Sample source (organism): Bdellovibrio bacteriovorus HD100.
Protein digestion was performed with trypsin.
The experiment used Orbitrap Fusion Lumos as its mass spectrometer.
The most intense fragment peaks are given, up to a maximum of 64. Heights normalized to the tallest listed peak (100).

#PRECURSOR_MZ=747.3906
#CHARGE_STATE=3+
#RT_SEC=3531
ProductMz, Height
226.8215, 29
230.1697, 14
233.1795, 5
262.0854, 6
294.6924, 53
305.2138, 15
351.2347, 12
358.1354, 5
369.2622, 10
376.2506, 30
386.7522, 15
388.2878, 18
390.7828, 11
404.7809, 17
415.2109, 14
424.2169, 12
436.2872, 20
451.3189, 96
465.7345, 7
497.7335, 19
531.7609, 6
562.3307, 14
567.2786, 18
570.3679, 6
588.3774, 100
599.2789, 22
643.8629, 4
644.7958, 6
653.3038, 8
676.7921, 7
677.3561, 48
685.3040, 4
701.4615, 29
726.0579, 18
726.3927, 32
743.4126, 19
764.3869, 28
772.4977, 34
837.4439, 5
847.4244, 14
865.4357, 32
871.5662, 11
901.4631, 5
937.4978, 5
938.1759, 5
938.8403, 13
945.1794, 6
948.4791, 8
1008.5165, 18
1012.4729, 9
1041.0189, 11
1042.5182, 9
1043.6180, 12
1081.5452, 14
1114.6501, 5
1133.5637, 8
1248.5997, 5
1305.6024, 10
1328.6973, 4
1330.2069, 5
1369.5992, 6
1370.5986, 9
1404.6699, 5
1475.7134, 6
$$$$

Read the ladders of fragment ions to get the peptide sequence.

The 3+ precursor at m/z 747.3906 corresponds to a neutral mass of 2239.150 Da.

y ladder as read from the C-terminus, with water plus a proton (19.018) as the base:
y1 451.3189: +432.3011 = K(+304.21)
y2 588.3774: +137.0585 = H
y3 701.4615: +113.0841 = L/I
y4 772.4977: +71.0362 = A
y5 871.5662: +99.0685 = V
y7 1043.6180: +172.0518 = a gap consistent with D + G
y8 1114.6501: +71.0321 = A
Between the last y ion and the whole peptide (MH+): 1125.51 = an unread stretch

b-ion ladder, read starting at the N-terminus, from a single proton (1.007):
b1 376.2506: +375.2433 = A with the terminal +304.21
b2 562.3307: +186.0801 = W
b3 677.3561: +115.0254 = D
b4 764.3869: +87.0308 = S
b5 865.4357: +101.0488 = T
b6 1012.4729: +147.0372 = M(+15.99)
b? 1369.5992: +357.1263 = an unread stretch

b 1012.4729 plus y 1114.6501 differs from the neutral mass plus two protons by 114.04 = N

Result: [TMTpro]-AWDSTM[Oxidation]NA[172.0518 Da]VALHK[TMTpro], incomplete where a mass is shown. Read L as L or I.

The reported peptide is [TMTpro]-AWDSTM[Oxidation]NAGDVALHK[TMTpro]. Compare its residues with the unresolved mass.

GD accounts for the 172.0518 gap (calc. 172.048).
Peptide mass: 2239.155 Da (calculated).

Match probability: 0.99
Labelled peaks: 451.3189 -> y1, 588.3774 -> y2, 294.6924 -> y2++, 701.4615 -> y3, 351.2347 -> y3++, 772.4977 -> y4, 386.7522 -> y4++, 871.5662 -> y5, 436.2872 -> y5++, 1043.6180 -> y7, 1114.6501 -> y8, 376.2506 -> b1, 562.3307 -> b2, 677.3561 -> b3, 764.3869 -> b4, 865.4357 -> b5, 1012.4729 -> b6, 1369.5992 -> b10, 570.3679 -> y2-H2O, 847.4244 -> b5-H2O, 948.4791 -> b6-CH4SO, 1305.6024 -> b10-CH4SO, 1404.6699 -> b11-CH4SO, 1475.7134 -> b12-CH4SO, 837.4439 -> a5, 726.0579 -> precursor-CH4SO+++, 262.0854 -> internal-M[Oxidation]N, 358.1354 -> internal-NAGD, 305.2138 -> whole tag, 726.3927 -> precursor-CH4SO+++ 13C, 1370.5986 -> b10 13C